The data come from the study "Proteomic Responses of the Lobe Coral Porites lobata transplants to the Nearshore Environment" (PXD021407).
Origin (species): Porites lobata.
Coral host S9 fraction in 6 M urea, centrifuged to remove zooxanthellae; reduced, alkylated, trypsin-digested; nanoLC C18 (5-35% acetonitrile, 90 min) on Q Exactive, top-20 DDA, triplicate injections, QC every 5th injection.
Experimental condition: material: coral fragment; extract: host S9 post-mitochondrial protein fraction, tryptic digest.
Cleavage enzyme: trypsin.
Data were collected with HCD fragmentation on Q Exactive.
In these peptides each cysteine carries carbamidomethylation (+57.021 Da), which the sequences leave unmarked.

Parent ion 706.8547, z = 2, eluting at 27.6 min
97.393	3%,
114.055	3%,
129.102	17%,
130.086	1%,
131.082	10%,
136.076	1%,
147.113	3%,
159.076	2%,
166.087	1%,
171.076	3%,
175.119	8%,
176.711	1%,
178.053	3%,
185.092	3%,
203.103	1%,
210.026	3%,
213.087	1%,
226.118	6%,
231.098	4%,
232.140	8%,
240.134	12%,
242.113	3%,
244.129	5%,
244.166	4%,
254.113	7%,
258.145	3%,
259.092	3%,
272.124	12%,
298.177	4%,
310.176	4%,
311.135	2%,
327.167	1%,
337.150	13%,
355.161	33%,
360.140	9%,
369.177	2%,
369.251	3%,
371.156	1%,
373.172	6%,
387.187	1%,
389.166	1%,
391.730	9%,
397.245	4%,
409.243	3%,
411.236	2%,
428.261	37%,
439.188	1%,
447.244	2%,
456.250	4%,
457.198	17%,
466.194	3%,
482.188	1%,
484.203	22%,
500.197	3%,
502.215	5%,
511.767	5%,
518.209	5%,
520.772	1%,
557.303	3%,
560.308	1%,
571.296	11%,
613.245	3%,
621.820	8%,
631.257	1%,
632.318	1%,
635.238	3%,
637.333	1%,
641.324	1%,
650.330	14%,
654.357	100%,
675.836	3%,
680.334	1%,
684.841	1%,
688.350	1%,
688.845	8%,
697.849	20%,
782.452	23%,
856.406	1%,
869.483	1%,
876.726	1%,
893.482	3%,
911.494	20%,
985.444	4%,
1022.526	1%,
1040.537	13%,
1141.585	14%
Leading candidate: (+42.01)-AGTTEEKPEPVGR (0.99)
PTMs: acetylation on the N-terminus
Chemical formula: C59H97N17O23
Matched intensity: 78%
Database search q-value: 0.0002
Protein match: N-terminal EF-hand calcium binding protein 3 (PLOB_00028563, A0ABN8RWB2)
Residues: 2-14
Species: Porites lobata
Precursor neutral mass: 1411.695 Da
Order not shown by the fragments: P10-V11
Marked peaks: [(114.055, "b1+"), (131.082, "int GT-CO"), (159.076, "int GT"), (171.076, "b2+"), (175.119, "y1+"), (185.092, "int TT-H2O"), (203.103, "int TT"), (213.087, "int TE-H2O"), (231.098, "int TE"), (232.140, "y2+"), (240.134, "int EK-H2O"), (244.129, "a3+"), (254.113, "b3-H2O+"), (258.145, "int EK"), (259.092, "int EE"), (272.124, "b3+"), (355.161, "b4-H2O+"), (360.140, "int TEE"), (369.177, "int EEK-H2O"), (373.172, "b4+"), (387.187, "int EEK"), (389.166, "int GTTE"), (391.730, "y7++"), (411.236, "y4-NH3+"), (428.261, "y4+"), (447.244, "y8-H2O++"), (456.250, "y8++"), (484.203, "b5-H2O+"), (502.215, "b5+"), (511.767, "y9-H2O++"), (520.772, "y9++"), (557.303, "y5+"), (571.296, "y10++"), (613.245, "b6-H2O+"), (621.820, "y11++"), (631.257, "b6+"), (637.333, "y6-NH3+"), (641.324, "y12-H2O++"), (650.330, "y12++"), (654.357, "y6+"), (697.849, "prec-H2O++"), (782.452, "y7+"), (856.406, "b8+"), (893.482, "y8-H2O+"), (911.494, "y8+"), (985.444, "b9+"), (1022.526, "y9-H2O+"), (1040.537, "y9+"), (1141.585, "y10+")]